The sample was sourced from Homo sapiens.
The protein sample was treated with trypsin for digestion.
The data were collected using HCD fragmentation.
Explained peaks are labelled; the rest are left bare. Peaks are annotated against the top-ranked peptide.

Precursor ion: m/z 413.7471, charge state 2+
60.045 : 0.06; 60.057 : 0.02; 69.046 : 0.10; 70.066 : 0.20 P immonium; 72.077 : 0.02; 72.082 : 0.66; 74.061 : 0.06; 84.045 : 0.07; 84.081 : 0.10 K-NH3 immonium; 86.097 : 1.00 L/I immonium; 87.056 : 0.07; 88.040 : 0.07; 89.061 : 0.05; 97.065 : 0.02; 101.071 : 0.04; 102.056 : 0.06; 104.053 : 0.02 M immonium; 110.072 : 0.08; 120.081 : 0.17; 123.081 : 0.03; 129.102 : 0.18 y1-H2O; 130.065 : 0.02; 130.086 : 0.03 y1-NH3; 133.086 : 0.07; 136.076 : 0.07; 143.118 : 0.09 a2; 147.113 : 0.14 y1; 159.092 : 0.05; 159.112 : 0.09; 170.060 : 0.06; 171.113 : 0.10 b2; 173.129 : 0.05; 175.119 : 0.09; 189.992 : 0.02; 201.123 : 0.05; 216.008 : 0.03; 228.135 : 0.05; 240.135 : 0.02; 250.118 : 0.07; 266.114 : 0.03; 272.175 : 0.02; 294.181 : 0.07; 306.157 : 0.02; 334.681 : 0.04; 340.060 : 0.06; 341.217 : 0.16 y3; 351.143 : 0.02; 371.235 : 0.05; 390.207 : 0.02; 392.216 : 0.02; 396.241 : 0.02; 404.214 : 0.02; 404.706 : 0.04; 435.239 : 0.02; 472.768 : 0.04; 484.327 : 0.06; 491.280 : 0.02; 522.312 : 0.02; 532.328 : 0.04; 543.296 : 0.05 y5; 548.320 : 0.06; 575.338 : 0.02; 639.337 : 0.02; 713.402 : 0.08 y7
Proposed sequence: LGIMAPPK, 95%
Modified residues: none
Error: +1.7 ppm
Intensity explained: 41%
Bonds covered: 5 of 7
Protein match: RecQ-like DNA helicase BLM (BLM, P54132)
Protein's organism: Homo sapiens
Order not fixed by the main ion series: M4-A5